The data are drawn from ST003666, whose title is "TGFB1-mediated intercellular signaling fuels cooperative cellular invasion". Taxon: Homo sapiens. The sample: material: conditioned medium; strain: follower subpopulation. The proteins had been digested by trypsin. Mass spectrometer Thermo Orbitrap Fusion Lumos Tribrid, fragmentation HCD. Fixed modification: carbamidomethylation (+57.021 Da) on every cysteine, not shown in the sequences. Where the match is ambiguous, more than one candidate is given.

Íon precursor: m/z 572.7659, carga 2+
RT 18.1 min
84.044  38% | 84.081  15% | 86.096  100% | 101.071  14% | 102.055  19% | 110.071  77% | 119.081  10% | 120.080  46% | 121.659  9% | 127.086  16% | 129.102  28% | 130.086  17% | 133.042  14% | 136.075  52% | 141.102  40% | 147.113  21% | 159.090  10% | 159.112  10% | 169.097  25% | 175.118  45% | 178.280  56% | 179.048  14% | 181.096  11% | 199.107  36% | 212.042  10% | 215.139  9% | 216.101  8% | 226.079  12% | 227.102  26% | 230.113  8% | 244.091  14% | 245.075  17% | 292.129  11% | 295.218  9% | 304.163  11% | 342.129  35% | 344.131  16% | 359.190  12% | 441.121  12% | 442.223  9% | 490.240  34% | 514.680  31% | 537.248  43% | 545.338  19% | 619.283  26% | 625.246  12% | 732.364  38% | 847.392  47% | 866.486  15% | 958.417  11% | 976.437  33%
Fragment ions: immonium E-H2O at 84.044, immonium L/I at 86.096, immonium E at 102.055, a2 at 141.102, immonium W at 159.090, b2 at 169.097, y1 at 175.118, y2 at 304.163, PED internal at 342.129, y3 at 490.240, y8 2+ at 537.248, y4 at 619.283, y5 at 732.364, y6 at 847.392, y7-H2O at 958.417, y7 at 976.437
Putative IDs:
1. APEDLEWER (very strong, 99%)
Mods: none | Calculated mass: 1143.5197 Da | Precursor error: -2.1 ppm | Intensity explained: 44% | Backbone bonds with an ion: 8 of 8 | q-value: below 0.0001 | Measured neutral mass: 1143.517 Da